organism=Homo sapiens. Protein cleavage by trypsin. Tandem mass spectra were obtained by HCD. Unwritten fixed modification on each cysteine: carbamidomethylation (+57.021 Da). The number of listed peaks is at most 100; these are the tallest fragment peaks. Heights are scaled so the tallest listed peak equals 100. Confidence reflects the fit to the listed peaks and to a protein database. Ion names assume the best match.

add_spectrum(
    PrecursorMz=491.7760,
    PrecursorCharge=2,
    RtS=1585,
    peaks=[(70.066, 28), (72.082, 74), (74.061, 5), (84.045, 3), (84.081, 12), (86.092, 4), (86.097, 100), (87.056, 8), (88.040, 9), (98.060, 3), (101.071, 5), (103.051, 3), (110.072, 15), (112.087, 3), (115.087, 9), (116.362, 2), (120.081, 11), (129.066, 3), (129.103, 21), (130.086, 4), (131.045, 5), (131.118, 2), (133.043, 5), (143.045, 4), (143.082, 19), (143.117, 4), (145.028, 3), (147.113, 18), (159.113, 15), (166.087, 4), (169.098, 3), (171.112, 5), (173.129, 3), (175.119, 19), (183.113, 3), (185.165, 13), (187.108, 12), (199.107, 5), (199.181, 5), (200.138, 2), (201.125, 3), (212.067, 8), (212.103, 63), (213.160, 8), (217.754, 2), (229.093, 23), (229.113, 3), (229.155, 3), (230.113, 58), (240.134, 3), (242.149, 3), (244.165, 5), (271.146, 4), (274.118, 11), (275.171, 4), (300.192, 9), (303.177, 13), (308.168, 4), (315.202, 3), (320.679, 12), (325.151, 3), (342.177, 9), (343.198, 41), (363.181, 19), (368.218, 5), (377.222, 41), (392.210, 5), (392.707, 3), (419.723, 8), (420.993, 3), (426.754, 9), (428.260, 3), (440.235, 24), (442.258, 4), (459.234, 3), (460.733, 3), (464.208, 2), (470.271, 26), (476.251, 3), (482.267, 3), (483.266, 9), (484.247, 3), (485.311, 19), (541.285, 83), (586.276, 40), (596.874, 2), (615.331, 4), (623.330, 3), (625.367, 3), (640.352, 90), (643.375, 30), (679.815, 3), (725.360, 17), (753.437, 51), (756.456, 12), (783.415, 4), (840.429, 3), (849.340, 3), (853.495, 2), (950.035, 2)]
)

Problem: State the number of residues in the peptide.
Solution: It contains 8 residues.

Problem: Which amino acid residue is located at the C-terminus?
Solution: R, that is, arginine.

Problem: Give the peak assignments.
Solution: {"y1": 175.119, "y2": 303.177, "y3": 440.235, "y4": 541.285, "y4^2+": 271.146, "y5": 640.352, "y5^2+": 320.679, "y6": 753.437, "y6^2+": 377.222, "b1": 143.082, "b2": 230.113, "b3": 343.198, "y5-NH3": 623.330, "y6-H2O^2+": 368.218, "b2-H2O": 212.103, "a1": 115.087, "a3": 315.202, "precursor-NH3^2+": 483.266, "SL-CO internal": 173.129, "SL-H2O internal": 183.113, "LV-CO internal": 185.165, "SL internal": 201.125, "LV internal": 213.160, "SLV internal": 300.192, "Imm-V": 72.082, "Imm-T": 74.061, "Imm-Q-NH3": 84.045, "Imm-L/I": 86.097, "Imm-Q": 101.071, "Imm-H": 110.072, "Imm-R-NH3": 112.087}

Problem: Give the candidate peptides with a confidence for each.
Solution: (carb)-VSLVTHQR
Probability correct: 99%

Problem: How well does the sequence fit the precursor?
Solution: Expected m/z 491.7751; deviation +1.9 ppm.

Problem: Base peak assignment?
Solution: The identity of the m/z 86.097 peak is Imm-L/I: the immonium ion of leucine or isoleucine.

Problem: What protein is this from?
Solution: Zinc finger protein 212 (ZNF212, Q9UDV6), residues 382 to 389.